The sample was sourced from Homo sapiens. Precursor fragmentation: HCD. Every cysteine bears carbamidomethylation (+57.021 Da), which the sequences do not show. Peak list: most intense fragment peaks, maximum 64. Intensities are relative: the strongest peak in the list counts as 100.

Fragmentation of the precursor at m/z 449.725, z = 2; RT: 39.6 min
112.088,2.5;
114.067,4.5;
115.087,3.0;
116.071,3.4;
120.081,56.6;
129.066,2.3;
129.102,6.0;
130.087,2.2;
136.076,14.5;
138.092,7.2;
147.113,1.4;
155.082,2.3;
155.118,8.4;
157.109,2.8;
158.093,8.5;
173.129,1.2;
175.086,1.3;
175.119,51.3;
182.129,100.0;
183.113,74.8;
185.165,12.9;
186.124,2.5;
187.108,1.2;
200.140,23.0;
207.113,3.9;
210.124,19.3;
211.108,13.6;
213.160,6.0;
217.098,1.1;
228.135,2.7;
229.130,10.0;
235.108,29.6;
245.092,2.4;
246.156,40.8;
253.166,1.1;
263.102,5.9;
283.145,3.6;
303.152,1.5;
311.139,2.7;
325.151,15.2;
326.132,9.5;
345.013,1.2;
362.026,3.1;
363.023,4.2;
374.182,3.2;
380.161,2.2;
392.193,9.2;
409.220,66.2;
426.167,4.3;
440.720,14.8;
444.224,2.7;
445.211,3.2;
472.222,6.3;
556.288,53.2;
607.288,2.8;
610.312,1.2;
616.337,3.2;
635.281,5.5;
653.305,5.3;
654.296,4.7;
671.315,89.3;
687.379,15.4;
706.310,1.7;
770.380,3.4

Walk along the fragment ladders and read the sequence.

Precursor m/z = 449.725, charge = 2+, neutral mass = 897.435 Da.

The y ladder begins at 19.018 (water plus a proton) and is read from the C-terminus:
y1 175.119: +156.101 = R
y2 246.156: +71.037 = A
y3 409.220: +163.064 = Y
y4 556.288: +147.068 = F
y5 671.315: +115.027 = D
y6 770.380: +99.065 = V
The gap from the last y ion to the whole peptide (MH+) is 128.06, which corresponds to Q

The peptide that matches is QVDFYAR, with a calculated mass of 897.434 Da.

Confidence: 99%
Interpreted peaks: 671.315 = y5, 409.220 = y3, 120.081 = immonium F, 556.288 = y4, 175.119 = y1, 246.156 = y2, 235.108 = int(YA), 200.140 = a2, 210.124 = b2-H2O, 325.151 = b3-H2O, 440.720 = parent-H2O(2+), 136.076 = immonium Y, 211.108 = b2-NH3, 229.130 = y2-NH3, 326.132 = b3-NH3, 392.193 = y3-NH3, 158.093 = y1-NH3, 472.222 = b4-H2O, 263.102 = int(DF), 635.281 = b5-H2O, 426.167 = int(DFY), 207.113 = int(YA-CO), 283.145 = int(FY-CO), 770.380 = y6, 157.109 = y1-H2O, 311.139 = int(FY), 228.135 = b2, 112.088 = immonium R-NH3